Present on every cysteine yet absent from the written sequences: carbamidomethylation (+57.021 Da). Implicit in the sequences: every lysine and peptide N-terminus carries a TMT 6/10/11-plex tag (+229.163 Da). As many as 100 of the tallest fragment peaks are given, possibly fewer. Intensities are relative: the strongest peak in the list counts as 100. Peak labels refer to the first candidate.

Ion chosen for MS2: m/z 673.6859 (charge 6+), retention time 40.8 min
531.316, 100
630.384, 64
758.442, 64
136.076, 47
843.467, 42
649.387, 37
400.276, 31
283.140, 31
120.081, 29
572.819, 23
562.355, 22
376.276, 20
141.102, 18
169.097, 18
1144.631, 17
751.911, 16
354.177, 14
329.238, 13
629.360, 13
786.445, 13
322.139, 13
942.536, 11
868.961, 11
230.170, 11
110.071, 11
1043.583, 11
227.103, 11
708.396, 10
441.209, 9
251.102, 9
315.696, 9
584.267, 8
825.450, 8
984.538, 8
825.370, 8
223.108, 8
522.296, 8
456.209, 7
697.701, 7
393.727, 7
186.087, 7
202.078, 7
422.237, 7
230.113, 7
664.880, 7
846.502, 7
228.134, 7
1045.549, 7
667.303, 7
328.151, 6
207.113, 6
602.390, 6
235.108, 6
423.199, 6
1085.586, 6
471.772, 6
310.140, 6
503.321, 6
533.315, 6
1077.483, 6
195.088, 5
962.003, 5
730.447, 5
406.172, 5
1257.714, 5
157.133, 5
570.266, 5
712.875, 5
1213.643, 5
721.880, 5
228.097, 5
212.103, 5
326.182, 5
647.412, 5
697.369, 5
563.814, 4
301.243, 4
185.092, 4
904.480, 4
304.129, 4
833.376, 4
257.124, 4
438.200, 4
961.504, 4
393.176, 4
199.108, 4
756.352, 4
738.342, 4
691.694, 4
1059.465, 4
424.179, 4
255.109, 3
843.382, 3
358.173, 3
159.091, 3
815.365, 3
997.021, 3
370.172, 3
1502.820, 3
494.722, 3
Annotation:
mz,ion
376.276,y1 +K
562.355,y2 +W
649.387,y3 +S
786.445,y4 +H
393.727,y4 2+
843.467,y5 +G
422.237,y5 2+
942.536,y6 +V
471.772,y6 2+
1043.583,y7 +T
522.296,y7 2+
1144.631,y8 +T
572.819,y8 2+
1257.714,y9 +I
629.360,y9 2+
664.880,y10 2+ +A
708.396,y11 2+ +S
1502.820,y12 +S
751.911,y12 2+
825.450,y13 2+ +F
868.961,y14 2+ +S
904.480,y15 2+ +A
961.504,y16 2+ +N
997.021,y17 2+ +A
329.238,b1 +V
400.276,b2 +A
531.316,b3 +M
630.384,b4 +V
758.442,b5 +Q
984.538,b7 +PE
1085.586,b8 +T
1213.643,b9 +Q
563.814,y8-H2O 2+
301.243,a1
503.321,a3
602.390,a4
730.447,a5
185.092,int. P[Oxidation]A
186.087,int. AN
195.088,int. GH
199.108,int. PE-CO
207.113,int. AY-CO
212.103,int. TQ-H2O
227.103,int. PE
228.134,int. VQ
230.113,int. TQ
235.108,int. AY
257.124,int. QQ
304.129,int. SFS-H2O
310.140,int. PET-H2O
322.139,int. SFS
328.151,int. PET
358.173,int. TQQ
370.172,int. P[Oxidation]ANA
393.176,int. ASFS
456.209,int. QPET
584.267,int. PETQQ
110.071,immonium H
120.081,immonium F
136.076,immonium Y
159.091,immonium W
230.170,whole tag
962.003,y16 2+ iso1
Ranking:
1. VAMVQPETQQTAAYAIP[Oxidation]ANASFSSAITTVGHSWK [confident]
PTMs: oxidation on P17; Formula: C174[13C]8H284N44[15N]2O55S; Matched intensity: 77%; Bonds covered: 25 of 33; Stretches of unproven order: P6-E7, Q10-P17

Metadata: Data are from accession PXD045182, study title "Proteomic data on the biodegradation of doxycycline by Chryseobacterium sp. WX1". Material from Chryseobacterium sp. P567 was analysed. Conditions of this sample: strain: WX1; material: cells; time: 24 h; medium: doxycycline degradation medium. Digested with trypsin. Spectra were acquired by HCD fragmentation; the instrument was Orbitrap Exploris 480.